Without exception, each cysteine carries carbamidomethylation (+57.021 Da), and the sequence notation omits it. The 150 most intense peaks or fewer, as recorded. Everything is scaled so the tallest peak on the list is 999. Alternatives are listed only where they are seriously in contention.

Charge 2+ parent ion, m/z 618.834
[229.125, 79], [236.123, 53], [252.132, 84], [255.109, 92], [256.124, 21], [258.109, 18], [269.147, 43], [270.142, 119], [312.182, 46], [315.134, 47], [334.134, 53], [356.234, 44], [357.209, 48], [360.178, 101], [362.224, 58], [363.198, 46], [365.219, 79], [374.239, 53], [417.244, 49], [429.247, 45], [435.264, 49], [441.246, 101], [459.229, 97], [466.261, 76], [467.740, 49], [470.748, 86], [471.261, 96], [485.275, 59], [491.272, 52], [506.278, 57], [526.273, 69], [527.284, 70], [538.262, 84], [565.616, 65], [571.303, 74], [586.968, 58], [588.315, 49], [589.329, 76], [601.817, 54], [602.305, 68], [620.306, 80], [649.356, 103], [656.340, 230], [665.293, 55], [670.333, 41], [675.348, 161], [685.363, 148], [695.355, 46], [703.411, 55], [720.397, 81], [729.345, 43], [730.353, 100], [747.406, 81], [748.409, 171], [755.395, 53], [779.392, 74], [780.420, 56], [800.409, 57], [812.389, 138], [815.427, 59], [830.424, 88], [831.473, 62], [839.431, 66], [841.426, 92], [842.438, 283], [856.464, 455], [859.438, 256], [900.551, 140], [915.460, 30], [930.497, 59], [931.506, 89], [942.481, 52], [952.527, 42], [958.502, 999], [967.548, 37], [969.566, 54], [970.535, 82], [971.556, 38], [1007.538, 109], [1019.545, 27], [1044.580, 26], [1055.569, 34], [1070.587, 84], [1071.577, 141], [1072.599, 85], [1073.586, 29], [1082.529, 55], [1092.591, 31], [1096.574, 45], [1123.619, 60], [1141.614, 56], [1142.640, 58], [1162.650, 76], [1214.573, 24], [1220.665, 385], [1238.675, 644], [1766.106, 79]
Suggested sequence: KTPNFPSSVLF (secure)
Chemical formula: C59H89N13O16
Theoretical neutral mass: 1235.6550 Da
From protein: Myoferlin (MYOF, Q9NZM1)
Residues: 1348-1358
Observed mass: 1235.653 Da
Assigned peaks: 649.36 y6+, 1007.54 y9+, 441.25 b4+, 588.32 b5+, 685.36 b6+, 859.44 b8+, 958.50 b9+, 1071.58 b10+, 841.43 b8-H2O+, 470.75 b9-H2O++, 527.28 b10-H2O++

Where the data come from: Species of origin: Homo sapiens. enzyme=trypsin. Mass spectrometer used: timsTOF Pro. Fragments with a clear isotope pattern were recalculated as singly charged ions.